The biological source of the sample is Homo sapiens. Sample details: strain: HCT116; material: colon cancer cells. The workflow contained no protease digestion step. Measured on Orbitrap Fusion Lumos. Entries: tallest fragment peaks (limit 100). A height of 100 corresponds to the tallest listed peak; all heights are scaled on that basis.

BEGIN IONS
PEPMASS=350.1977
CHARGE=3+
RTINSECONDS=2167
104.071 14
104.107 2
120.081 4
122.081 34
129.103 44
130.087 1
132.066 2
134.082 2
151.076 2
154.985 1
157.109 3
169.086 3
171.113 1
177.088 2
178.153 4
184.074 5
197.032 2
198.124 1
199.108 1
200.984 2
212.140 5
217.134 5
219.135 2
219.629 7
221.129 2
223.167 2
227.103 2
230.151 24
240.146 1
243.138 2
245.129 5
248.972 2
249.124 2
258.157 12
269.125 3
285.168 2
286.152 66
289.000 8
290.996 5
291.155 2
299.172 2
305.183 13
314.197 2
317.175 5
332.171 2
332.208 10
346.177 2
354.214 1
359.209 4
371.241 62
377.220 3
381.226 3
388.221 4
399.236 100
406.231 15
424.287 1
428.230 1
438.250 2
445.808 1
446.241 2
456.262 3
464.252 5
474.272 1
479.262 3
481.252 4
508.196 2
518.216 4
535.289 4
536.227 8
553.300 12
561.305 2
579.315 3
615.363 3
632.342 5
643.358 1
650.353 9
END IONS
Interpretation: RELPFTKSA
Certainty: very high
PTMs: none
Bond coverage: 6 of 8
Source protein: YTH domain-containing protein 1 (YTHDC1, Q96MU7)
Residues: 451-459
Taxon: Homo sapiens
Measured neutral mass: 1047.571 Da
Residues whose order the peaks leave open: R1-E2, S8-A9
Assigned peaks: 120.081 immonium F, 177.088 y2, 212.140 internal TK-18, 217.134 internal PF-28, 221.129 internal FT-28, 230.151 internal TK, 245.129 internal PF, 249.124 internal FT, 258.157 a2, 269.125 b2-17, 286.152 b2, 305.183 y3, 346.177 internal PFT, 359.209 internal FTK-18, 371.241 a3, 377.220 internal FTK, 381.226 b3-18, 388.221 y4-18, 399.236 b3, 406.231 y4, 464.252 internal FTKS, 474.272 internal PFTK, 479.262 b4-17, 535.289 y5-18, 553.300 y5, 561.305 internal PFTKS, 615.363 a5, 632.342 y6-18, 643.358 b5, 650.353 y6